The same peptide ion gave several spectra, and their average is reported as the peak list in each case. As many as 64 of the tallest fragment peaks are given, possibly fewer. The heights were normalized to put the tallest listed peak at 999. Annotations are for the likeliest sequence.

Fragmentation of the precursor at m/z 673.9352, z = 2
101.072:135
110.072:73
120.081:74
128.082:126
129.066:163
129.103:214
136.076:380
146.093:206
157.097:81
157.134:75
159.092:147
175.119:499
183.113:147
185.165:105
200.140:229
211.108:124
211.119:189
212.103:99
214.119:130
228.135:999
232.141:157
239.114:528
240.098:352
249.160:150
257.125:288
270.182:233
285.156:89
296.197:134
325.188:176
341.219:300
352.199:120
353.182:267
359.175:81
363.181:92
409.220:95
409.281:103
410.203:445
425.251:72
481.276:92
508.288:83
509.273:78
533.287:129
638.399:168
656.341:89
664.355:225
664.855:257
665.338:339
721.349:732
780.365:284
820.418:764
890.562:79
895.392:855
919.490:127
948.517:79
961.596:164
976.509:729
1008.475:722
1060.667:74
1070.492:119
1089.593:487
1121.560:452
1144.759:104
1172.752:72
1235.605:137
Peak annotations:
175.119 → y(1)
638.399 → y(6)
157.097 → b(2)
270.182 → b(3)
1172.752 → b(12)
425.251 → y(4)-NH3
890.562 → y(8)-NH3
961.596 → y(9)-NH3
1060.667 → y(10)-NH3
129.103 → a(2)
1144.759 → a(12)
Best candidate: GVLVALRPVPGIR
Confidence in the match: 90%
PTMs: none; Theoretical neutral mass: 1345.8558 Da; Matched intensity: 11%; Bond coverage: 4 of 12; Organism: Escherichia coli; Residues whose order the peaks leave open: G1-V2, V4-R7, P8-I12

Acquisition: In terms of species, the sample is from Escherichia coli. Fragmentation | HCD.